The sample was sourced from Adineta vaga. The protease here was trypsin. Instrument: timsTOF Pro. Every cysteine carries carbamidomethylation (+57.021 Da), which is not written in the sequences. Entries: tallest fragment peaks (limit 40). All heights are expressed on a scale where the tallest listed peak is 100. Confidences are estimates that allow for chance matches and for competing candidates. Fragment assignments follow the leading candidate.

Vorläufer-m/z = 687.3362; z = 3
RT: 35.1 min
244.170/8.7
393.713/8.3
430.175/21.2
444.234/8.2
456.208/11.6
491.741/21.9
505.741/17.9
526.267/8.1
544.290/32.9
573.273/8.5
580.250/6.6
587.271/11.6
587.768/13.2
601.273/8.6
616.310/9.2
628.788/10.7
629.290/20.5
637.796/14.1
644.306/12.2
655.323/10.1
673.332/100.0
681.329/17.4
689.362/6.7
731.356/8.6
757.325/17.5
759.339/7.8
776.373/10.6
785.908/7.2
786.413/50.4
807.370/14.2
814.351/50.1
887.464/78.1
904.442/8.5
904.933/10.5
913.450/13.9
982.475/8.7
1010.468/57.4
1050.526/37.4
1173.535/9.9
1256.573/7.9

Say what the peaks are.
244.17 y(2), 544.29 y(4), 673.33 y(5), 786.41 y(6), 393.71 y(6)^2+, 887.46 y(7), 444.23 y(7)^2+, 1050.53 y(8), 913.45 y(15)^2+, 757.33 b(6), 814.35 b(7), 456.21 b(8)^2+, 1010.47 b(9), 505.74 b(9)^2+, 1173.54 b(10), 587.27 b(10)^2+, 637.80 b(11)^2+, 655.32 y(5)-H2O, 776.37 y(13)-NH3^2+, 904.44 y(15)-H2O^2+, 904.93 y(15)-NH3^2+, 1256.57 b(11)-H2O, 628.79 b(11)-H2O^2+, 629.29 b(11)-NH3^2+, 982.48 a(9), 681.33 precursor-H2O^3+, 430.18 EYH internal, 587.77 b(10)^2+ iso1

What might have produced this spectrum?
SFQEHQGPVYTIEYHPK
Posterior probability: 0.99